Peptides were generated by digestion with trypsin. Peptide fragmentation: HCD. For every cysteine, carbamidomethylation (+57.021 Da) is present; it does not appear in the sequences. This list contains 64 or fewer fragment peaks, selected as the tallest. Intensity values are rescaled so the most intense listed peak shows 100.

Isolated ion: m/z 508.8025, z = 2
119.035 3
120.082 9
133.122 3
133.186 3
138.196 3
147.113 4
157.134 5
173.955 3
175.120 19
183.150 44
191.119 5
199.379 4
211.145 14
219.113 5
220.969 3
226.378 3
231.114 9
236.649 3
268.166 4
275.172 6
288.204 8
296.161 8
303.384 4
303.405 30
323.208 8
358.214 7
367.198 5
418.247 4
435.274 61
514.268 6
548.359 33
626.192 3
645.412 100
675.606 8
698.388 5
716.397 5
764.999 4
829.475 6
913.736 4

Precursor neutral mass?
Mass (neutral) 1015.590 Da, computed as (m/z − 1.00728) × 2.

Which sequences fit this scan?
(pyro)-QFLPIFLR
Est. probability: 0.99

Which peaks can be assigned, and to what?
175.120 (y1); 288.204 (y2); 435.274 (y3); 548.359 (y4); 645.412 (y5); 323.208 (y5(2+)); 418.247 (y3-NH3); 231.114 (a2); 183.150 (int(LP-CO)); 211.145 (int(LP)); 358.214 (int(FLP)); 120.082 (imm. F)